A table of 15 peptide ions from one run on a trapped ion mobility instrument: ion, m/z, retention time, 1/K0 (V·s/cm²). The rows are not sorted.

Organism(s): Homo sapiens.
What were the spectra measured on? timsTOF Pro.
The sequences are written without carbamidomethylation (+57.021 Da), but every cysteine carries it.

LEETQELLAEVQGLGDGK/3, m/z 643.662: 85.0 min, 1/K0 0.903
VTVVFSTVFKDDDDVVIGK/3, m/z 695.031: 77.3 min, 1/K0 0.886
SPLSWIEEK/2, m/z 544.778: 60.8 min, 1/K0 0.881
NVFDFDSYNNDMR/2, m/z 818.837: 66.1 min, 1/K0 1.045
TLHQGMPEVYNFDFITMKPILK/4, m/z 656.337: 84.9 min, 1/K0 0.920
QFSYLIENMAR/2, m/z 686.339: 65.9 min, 1/K0 0.982
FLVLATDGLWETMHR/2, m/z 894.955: 82.9 min, 1/K0 1.208
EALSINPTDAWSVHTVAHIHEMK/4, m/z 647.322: 60.7 min, 1/K0 0.918
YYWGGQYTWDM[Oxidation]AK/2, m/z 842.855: 61.2 min, 1/K0 1.067
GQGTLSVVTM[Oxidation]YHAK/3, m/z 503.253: 37.2 min, 1/K0 0.768
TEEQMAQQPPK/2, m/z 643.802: 21.4 min, 1/K0 0.912
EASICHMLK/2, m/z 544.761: 31.9 min, 1/K0 0.878
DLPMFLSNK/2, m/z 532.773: 66.6 min, 1/K0 0.867
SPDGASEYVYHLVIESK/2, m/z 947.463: 67.9 min, 1/K0 1.217
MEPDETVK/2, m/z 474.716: 21.5 min, 1/K0 0.830